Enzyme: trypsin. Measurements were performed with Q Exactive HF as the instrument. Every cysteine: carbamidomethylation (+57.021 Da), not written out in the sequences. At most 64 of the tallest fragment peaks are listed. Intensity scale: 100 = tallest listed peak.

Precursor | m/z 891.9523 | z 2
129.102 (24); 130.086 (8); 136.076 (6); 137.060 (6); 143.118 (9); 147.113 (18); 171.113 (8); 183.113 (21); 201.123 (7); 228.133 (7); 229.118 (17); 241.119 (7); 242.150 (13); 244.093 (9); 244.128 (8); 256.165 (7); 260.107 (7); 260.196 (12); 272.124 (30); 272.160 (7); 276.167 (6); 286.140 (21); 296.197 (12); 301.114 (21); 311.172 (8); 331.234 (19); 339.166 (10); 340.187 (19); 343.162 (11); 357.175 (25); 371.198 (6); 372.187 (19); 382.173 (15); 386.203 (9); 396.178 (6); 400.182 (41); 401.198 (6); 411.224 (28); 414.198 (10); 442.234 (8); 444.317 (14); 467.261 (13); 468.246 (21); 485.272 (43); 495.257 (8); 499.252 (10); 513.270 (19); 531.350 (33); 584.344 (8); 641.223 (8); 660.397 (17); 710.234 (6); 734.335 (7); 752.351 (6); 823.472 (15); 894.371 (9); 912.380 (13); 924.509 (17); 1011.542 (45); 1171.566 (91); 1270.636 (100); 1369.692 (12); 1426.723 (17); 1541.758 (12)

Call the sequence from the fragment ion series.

From precursor m/z 891.9523 and charge 2+, the neutral mass comes to 1781.890 Da.

y ladder, read from the C-terminal end, beginning with water plus a proton (19.018):
y1 147.113: +128.095 = K
y2 260.196: +113.083 = L/I
y3 331.234: +71.038 = A
y4 444.317: +113.083 = L/I
y5 531.350: +87.033 = S
y6 660.397: +129.047 = E
y8 924.509: +264.112 = perhaps T + Y (order unknown)
y9 1011.542: +87.033 = S
y10 1171.566: +160.024 = C(+57.02)
y11 1270.636: +99.070 = V
y12 1369.692: +99.056 = V
y13 1426.723: +57.031 = G
y14 1541.758: +115.035 = D
Step from the final y ion to the whole peptide (MH+): 241.14 = perhaps L/I + Q (order unknown)

b ladder as read from the N-terminus, with a proton (1.007) as the base:
b(n) 242.150: +241.143 = perhaps L/I + Q (order unknown)
b(n) 357.175: +115.025 = D
b(n) 414.198: +57.023 = G
b(n) 513.270: +99.072 = V

What the steps support is (241.143 Da)DGVVCS(264.112 Da)ESLALK; they leave the rest open. I and L are not distinguished.

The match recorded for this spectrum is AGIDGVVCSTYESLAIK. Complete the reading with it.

241.143: AGI, 241.143 by calculation
264.112: TY, 264.111 by calculation
Its calculated mass is 1781.887 Da, and the precursor gives 1781.890.

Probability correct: 99%
Assigned peaks:
| m/z | ion |
|---|---|
| 1270.636 | y11 |
| 1171.566 | y10 |
| 1011.542 | y9 |
| 485.272 | a6 |
| 531.350 | y5 |
| 272.124 | int. DGV |
| 357.175 | b4 |
| 129.102 | y1-H2O |
| 183.113 | int. SL-H2O |
| 286.140 | int. GID |
| 331.234 | y3 |
| 513.270 | b6 |
| 147.113 | y1 |
| 229.118 | int. ID |
| 660.397 | y6 |
| 1426.723 | y13 |
| 924.509 | y8 |
| 444.317 | y4 |
| 242.150 | b3 |
| 260.196 | y2 |
| 1541.758 | y14 |
| 1369.692 | y12 |
| 343.162 | int. GIDG |
| 339.166 | b4-H2O |
| 414.198 | b5 |
| 386.203 | a5 |
| 143.118 | int. GI-CO |
| 171.113 | int. GI |
| 495.257 | b6-H2O |
| 130.086 | y1-NH3 |
| 256.165 | int. GVV |
| 272.160 | int. SLA |
| 260.107 | int. VC |
| 201.123 | int. SL |
| 136.076 | immonium Y |